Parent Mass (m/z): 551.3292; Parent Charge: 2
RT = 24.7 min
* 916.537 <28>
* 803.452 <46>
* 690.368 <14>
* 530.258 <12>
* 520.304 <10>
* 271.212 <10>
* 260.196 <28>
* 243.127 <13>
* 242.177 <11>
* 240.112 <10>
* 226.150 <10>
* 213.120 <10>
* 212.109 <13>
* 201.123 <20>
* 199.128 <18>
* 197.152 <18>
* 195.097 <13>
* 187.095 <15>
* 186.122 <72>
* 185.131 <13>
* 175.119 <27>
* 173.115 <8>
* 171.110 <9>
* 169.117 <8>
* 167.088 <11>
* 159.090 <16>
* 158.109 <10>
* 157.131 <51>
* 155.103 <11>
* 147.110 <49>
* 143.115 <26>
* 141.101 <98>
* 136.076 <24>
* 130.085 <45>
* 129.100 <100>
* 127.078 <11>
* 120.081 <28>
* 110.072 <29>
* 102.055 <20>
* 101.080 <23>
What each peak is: 102.06 [Imm-E], 130.09 [y1-17], 147.11 [y1], 186.12 [b1], 260.20 [y2], 271.21 [a2], 690.37 [y6], 803.45 [y7], 916.54 [y8]
Proposed peptides:
- [+57.0215]-KLLEATELK 70%
- K[+57.0215]LLEATELK 20%
Species: Homo sapiens

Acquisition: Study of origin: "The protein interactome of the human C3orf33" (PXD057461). organism=Homo sapiens. Recorded for this sample: strain: U2OS; material: cells; genotype: stable expression of 3xFlag-tagged C3orf33; treatment: anti-Flag affinity purification; medium: DMEM high glucose with 10% FBS; extract: anti-Flag bead eluate (3xFlag peptide competition). Digestion was done with trypsin. MS/MS acquired on Q Exactive.